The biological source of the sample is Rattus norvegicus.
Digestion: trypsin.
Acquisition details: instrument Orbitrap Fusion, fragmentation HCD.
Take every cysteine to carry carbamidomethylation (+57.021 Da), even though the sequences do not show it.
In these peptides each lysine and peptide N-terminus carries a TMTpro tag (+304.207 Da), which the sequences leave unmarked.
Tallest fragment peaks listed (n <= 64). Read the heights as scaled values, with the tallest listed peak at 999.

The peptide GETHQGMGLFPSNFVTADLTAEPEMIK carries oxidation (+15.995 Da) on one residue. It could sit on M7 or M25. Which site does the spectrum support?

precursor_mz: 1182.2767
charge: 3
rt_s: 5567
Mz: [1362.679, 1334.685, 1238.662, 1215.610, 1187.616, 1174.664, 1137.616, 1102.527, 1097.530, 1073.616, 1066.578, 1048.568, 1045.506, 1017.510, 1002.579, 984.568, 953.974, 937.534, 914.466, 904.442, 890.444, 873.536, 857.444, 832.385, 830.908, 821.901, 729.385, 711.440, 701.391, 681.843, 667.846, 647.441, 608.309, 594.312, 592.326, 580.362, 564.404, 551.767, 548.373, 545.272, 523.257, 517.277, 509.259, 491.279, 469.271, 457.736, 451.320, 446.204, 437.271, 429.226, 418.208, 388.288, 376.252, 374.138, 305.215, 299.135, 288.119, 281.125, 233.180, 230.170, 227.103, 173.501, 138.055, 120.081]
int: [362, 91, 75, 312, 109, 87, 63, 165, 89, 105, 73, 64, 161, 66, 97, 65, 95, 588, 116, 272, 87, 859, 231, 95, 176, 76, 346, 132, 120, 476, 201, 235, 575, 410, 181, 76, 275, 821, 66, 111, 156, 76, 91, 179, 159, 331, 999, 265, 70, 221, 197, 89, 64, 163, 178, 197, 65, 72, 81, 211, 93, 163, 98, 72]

Checked against b8++ at 551.767, b9++ at 608.309 and y5 at 937.534: M25 fits, no fit for M7. With the modification at M25, the peptide reads GETHQGMGLFPSNFVTADLTAEPEM(ox)IK.

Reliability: 90%
What each peak is:
- F immonium, 120.081
- internal EP, 227.103
- internal PSN-H2O, 281.125
- internal TAD, 288.119
- internal PSN, 299.135
- cleaved tag, 305.215
- internal PEM(ox), 374.138
- b5++, 429.226
- y5-CH4SO++, 437.271
- internal FPSN, 446.204
- y1, 451.320
- b6++, 457.736
- y5++, 469.271
- b2, 491.279
- b7++, 523.257
- internal PSNFV, 545.272
- b8++, 551.767
- y2, 564.404
- b3, 592.326
- b9++, 608.309
- y3-CH4SO, 647.441
- b10++, 681.843
- a4, 701.391
- y3, 711.440
- b4, 729.385
- b13-H2O++, 821.901
- b13++, 830.908
- b5, 857.444
- y5-CH4SO, 873.536
- b14++, 904.442
- b6, 914.466
- y5, 937.534
- b15++, 953.974
- y6-CH4SO, 1002.579
- a7, 1017.510
- b7, 1045.506
- y6-H2O, 1048.568
- y6, 1066.578
- y7-CH4SO, 1073.616
- b18++, 1097.530
- b8, 1102.527
- y7, 1137.616
- y8-CH4SO, 1174.664
- a9, 1187.616
- b9, 1215.610
- y8, 1238.662
- a10, 1334.685
- b10, 1362.679